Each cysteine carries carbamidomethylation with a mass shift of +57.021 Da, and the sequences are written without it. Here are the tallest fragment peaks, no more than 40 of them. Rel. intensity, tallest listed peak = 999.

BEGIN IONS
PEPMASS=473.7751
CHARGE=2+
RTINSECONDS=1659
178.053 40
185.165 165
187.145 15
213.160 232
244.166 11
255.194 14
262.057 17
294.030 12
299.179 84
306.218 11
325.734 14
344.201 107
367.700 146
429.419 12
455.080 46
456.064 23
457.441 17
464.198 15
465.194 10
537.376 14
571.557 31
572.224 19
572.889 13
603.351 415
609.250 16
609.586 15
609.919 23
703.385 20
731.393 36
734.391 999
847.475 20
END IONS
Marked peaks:
244.166,y2 +PK
603.351,y5 +PVY
734.391,y6 +M
367.700,y6++
847.475,y7 +I
213.160,b2 +VI
344.201,b3 +M
703.385,b6 +PVY
185.165,a2
Top hit: VIMPVYPK (very high)
Mods: none | Precursor mass error: -0.1 ppm | Backbone bonds with an ion: 4 of 7 | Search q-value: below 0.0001 | Measured neutral mass: 945.536 Da

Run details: organism=Staphylococcus aureus. Recorded for this sample: strain: USA300 JE2; material: cells; medium: tryptic soy agar with 100 mM MgCl2; time: 24 h growth; extract: streptavidin enrichment of probe-labelled proteins. Digestion of the proteins employed trypsin. Acquisition details: instrument LTQ Orbitrap, fragmentation CID.